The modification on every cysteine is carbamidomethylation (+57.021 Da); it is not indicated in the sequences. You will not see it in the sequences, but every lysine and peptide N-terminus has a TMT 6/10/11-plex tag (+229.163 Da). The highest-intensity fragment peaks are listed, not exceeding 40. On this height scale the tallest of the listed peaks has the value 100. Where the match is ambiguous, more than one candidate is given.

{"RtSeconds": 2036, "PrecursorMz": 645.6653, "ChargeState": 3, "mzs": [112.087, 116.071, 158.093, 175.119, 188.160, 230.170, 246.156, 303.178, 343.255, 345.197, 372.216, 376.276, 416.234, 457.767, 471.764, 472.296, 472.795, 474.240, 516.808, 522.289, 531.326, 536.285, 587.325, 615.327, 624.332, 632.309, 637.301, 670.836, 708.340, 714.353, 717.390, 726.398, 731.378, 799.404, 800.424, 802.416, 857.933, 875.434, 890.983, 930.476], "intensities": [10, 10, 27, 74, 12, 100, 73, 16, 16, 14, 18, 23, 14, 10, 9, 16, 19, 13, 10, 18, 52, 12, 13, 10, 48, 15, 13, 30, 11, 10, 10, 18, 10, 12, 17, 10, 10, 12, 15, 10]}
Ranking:
* IERDAQEM[+15.9949]ADSLGVR (firm, 98%)
Chemical formula: C76[13C]4H136N23[15N]O29S
Calculated mass: 1933.9730 Da
Mass error: +0.5 ppm
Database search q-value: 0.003
Protein: Eukaryotic translation initiation factor 5B (Eif5b, Q05D44)
Protein positions: 1037-1051
Interpreted peaks:
m/z 112.087: R-17 immonium
m/z 158.093: y1-17
m/z 175.119: y1
m/z 230.170: cleaved tag
m/z 343.255: b1
m/z 372.216: b4^2+
m/z 471.764: b6^2+
m/z 472.296: b2
m/z 531.326: y5
m/z 536.285: b7^2+
m/z 624.332: precursor-64^3+
m/z 717.390: y7
m/z 726.398: b4-17
m/z 800.424: y8-64

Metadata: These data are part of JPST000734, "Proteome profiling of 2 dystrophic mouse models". The sample was taken from Mus musculus. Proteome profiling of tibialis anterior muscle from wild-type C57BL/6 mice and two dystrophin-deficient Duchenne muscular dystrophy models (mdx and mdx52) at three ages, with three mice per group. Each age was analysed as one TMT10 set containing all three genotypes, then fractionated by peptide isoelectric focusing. Recorded for this sample: strain: C57BL/6 background; material: tibialis anterior muscle; health: mixed: healthy and Duchenne muscular dystrophy models; multiplexed genotypes: wild type, mdx, mdx52 (3 mice each); fraction: IEF fraction 32. The protease here was trypsin. The spectra come from Q Exactive, and fragmentation was by HCD.